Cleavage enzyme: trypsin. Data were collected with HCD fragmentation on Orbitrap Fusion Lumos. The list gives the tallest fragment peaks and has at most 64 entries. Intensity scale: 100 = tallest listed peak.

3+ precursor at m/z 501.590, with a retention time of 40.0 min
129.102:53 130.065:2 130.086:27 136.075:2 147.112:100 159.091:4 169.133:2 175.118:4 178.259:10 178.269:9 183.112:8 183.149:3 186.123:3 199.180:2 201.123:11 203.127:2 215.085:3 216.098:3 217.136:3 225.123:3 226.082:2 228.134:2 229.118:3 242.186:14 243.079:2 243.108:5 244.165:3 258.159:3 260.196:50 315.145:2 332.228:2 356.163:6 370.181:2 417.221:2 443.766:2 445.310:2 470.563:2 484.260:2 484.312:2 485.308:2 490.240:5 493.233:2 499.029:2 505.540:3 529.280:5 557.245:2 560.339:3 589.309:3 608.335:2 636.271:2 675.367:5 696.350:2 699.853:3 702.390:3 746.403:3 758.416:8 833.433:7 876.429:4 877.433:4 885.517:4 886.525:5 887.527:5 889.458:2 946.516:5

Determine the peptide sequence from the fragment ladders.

The precursor's neutral mass is 1501.748 Da, given m/z 501.590 and charge 3+.

For the y series, read from the C-terminus and start from water plus a proton (19.018):
y1 147.112: +128.094 = K
y2 332.228: +185.116 = K(+57.02)
y3 445.310: +113.082 = L/I
y4 560.339: +115.029 = D
y5 675.367: +115.028 = D
y6 746.403: +71.036 = A
y7 833.433: +87.030 = S
y8 946.516: +113.083 = L/I
The gap from the last y ion to the whole peptide (MH+) is 556.24, which corresponds to residues left unassigned

Beginning at a proton (1.007), read the b ions from the N-terminus:
b2 243.108: +242.101 = a mass that would fit N + Q
b4 557.245: +314.137 = a mass that would fit Q + W

Reading, N- to C-terminus: {242.101}{314.137}LSADDLK[+57.0215]K (unresolved stretches are given as masses). L stands for leucine or isoleucine, which have the same mass.

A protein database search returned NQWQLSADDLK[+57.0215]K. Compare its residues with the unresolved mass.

- NQ: calculated 242.102, observed 242.101
- WQ: calculated 314.138, observed 314.137
Peptide mass: 1501.753 Da (calculated).

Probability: 90%
Fragment matches: 147.112 (y1), 129.102 (y1-H2O), 130.086 (y1-NH3), 833.433 (y7), 946.516 (y8), 675.367 (y5), 243.108 (b2), 529.280 (y9-NH3++), 159.091 (W immonium), 746.403 (y6), 560.339 (y4), 226.082 (b2-NH3), 445.310 (y3), 417.221 (y7++), 332.228 (y2), 557.245 (b4)